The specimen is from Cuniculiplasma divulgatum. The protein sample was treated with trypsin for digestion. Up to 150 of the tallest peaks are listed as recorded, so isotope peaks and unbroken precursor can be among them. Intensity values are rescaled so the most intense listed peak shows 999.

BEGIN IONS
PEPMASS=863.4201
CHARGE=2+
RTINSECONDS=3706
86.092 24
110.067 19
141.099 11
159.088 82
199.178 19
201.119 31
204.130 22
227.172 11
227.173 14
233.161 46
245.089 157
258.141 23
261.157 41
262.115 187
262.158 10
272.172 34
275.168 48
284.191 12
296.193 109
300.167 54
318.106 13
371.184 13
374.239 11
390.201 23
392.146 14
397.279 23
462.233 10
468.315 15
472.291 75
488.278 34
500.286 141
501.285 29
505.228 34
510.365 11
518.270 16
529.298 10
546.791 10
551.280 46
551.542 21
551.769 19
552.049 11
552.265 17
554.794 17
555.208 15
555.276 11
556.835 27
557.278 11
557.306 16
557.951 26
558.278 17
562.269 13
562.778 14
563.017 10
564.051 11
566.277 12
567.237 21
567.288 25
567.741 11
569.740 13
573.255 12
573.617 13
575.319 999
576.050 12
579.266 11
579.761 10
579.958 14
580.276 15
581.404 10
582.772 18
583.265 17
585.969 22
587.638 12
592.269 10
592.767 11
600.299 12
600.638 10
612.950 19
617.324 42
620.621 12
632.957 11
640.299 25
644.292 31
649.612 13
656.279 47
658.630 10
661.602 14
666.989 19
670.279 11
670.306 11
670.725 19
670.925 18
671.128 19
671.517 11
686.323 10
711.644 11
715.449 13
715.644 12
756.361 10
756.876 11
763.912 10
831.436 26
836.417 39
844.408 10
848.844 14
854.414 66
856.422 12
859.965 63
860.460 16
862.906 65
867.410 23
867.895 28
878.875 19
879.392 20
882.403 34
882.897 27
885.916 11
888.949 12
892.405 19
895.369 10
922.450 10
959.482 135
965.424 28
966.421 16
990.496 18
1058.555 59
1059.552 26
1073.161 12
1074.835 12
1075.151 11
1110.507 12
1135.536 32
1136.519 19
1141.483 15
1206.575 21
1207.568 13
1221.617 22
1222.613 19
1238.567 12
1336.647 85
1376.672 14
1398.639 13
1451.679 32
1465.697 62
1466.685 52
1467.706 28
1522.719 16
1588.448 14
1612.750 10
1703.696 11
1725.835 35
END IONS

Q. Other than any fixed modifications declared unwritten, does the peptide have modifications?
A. No, none.

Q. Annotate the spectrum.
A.
mz,ion
233.161,a(2)
258.141,y(3)-NH3
261.157,b(2)
262.158,b(2) iso1
275.168,y(3)
374.239,y(4)
390.201,b(3)
488.278,y(5)
505.228,b(4)
600.299,y(6)-NH3
617.324,y(6)
854.414,prec-H2O++
959.482,y(9)
1058.555,y(10)
1059.552,y(10) iso1
1221.617,y(11)
1222.613,y(11) iso1
1238.567,b(10)
1336.647,y(12)
1451.679,b(12)
1465.697,y(13)
1522.719,b(13)
1612.750,y(14)
1725.835,prec

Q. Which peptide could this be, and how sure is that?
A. IFEDYVENVENVAGK 99%

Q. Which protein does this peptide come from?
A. CBS domain protein (CPM_1137, A0A1N5UWN0), residues 122 to 136.

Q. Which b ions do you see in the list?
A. b2, b3, b4, b10, b12 and b13.